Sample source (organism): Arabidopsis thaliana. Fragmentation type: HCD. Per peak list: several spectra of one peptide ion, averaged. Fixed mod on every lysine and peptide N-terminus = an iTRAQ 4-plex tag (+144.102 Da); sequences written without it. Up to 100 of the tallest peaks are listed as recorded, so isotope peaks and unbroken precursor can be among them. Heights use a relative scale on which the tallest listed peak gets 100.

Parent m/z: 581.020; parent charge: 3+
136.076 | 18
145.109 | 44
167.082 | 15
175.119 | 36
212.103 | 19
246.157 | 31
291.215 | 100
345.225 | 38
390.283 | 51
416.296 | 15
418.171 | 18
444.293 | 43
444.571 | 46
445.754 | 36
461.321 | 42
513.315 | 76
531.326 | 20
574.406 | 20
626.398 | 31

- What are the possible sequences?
  1. TVVSIPNGPSALAVK 0.99

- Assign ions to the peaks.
  - 291.215: y1+
- 513.315: b4-H2O+
- 390.283: y2+
- 145.109: tag ion
- 444.293: b3+
- 461.321: y3+
- 345.225: b2+
- 626.398: b5-H2O+
- 246.157: b1+
- 574.406: y4+
- 531.326: b4+
- 212.103: PN internal
- 416.296: a3+

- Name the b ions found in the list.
  b1, b2, b3 and b4.

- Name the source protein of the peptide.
  Fructose-bisphosphate aldolase 1, chloroplastic (FBA1, Q9SJU4), residues 189 to 203; it is shared, with other genes numbering 1.

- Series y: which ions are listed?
  y1, y2, y3 and y4.